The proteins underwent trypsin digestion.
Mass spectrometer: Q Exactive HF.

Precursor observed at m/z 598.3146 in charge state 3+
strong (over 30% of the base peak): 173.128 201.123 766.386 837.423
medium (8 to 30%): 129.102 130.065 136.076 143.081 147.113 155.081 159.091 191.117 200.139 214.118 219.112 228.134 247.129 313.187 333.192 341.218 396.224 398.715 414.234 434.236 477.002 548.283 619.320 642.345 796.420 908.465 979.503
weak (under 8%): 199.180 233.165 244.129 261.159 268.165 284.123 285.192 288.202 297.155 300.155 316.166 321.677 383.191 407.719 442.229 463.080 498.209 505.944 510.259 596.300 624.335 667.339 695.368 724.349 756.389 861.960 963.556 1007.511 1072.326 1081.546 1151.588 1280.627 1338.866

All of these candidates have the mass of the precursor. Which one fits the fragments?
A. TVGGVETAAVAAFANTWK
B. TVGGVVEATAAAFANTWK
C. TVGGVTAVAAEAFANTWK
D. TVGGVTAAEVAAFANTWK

Which one? B, TVGGVVEATAAAFANTWK.

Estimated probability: 99%
Ions assigned:
129.102 → y1-H2O+
143.081 → internal AA
147.113 → y1+
159.091 → imm W
173.128 → a2+
191.117 → internal AF-CO
201.123 → b2+
214.118 → internal VGG
219.112 → internal AF
244.129 → internal ATA
297.155 → b4-H2O+
300.155 → internal VEA
313.187 → internal VGGV
316.166 → y2-NH3+
333.192 → y2+
396.224 → b5-H2O+
414.234 → b5+
434.236 → y3+
548.283 → y4+
619.320 → y5+
624.335 → b7-H2O+
642.345 → b7+
695.368 → b8-H2O+
766.386 → y6+
796.420 → b9-H2O+
837.423 → y7+
908.465 → y8+
979.503 → y9+
1151.588 → y11+
1280.627 → y12+